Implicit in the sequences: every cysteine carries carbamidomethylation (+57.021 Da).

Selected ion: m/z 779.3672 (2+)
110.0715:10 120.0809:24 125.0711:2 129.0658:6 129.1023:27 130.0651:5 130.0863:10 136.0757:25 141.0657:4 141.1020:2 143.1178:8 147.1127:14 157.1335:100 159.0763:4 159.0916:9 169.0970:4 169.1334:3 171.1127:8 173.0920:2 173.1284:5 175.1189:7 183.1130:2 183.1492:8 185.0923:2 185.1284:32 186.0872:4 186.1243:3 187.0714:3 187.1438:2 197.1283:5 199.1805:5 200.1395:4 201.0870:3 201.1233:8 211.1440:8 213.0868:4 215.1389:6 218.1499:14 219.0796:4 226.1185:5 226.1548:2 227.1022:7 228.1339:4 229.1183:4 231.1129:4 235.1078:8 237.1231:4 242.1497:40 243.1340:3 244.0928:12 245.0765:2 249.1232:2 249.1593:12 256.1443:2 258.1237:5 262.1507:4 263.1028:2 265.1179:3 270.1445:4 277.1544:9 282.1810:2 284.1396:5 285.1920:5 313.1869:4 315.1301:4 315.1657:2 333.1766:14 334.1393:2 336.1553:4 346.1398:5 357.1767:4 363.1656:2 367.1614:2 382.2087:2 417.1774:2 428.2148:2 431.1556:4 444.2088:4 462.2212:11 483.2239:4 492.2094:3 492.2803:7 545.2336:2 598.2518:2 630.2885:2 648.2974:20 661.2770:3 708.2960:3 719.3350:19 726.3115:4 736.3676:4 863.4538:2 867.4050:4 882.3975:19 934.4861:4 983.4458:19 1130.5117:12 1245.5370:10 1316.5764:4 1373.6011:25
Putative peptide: AIGADFTYAWEDAK
How sure: almost certain
Other contenders: none close
Calculated mass: 1556.7147 Da
Intensity explained: 72%
Observed mass: 1556.720 Da
Peak identities: y1+ 147.1127, y2+ 218.1499, y3+ 333.1766, y4+ 462.2212, y5+ 648.2974, y6+ 719.3350, y7+ 882.3975, y8+ 983.4458, y9+ 1130.5117, y10+ 1245.5370, y11+ 1316.5764, y12+ 1373.6011, b2+ 185.1284, b3+ 242.1497, b4+ 313.1869, b5+ 428.2148, y1-H2O+ 129.1023, y1-NH3+ 130.0863, y2-H2O+ 200.1395, y2-NH3+ 201.1233, y3-H2O+ 315.1657, y4-H2O+ 444.2088, y5-H2O+ 630.2885, y8-H2O++ 483.2239, a2+ 157.1335, a4+ 285.1920, internal GA 129.0658, internal IG-CO 143.1178, internal AD-CO 159.0763, internal IG 171.1127, internal AD 187.0714, internal FT-H2O 231.1129, internal YA 235.1078, internal TY-CO 237.1231, internal GAD 244.0928, internal ED 245.0765, internal FT 249.1232, internal AW 258.1237, internal DF 263.1028, internal TY 265.1179, internal ADF 334.1393, internal TYA 336.1553, internal IGAD 357.1767, internal WED 431.1556, immonium F 120.0809, immonium Y 136.0757, immonium W 159.0916

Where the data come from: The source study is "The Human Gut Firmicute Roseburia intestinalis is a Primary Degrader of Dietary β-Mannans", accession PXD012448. The sample comes from Roseburia intestinalis L1-82. Proteins were proteolysed with trypsin. Mass spectrometer Q Exactive, fragmentation HCD.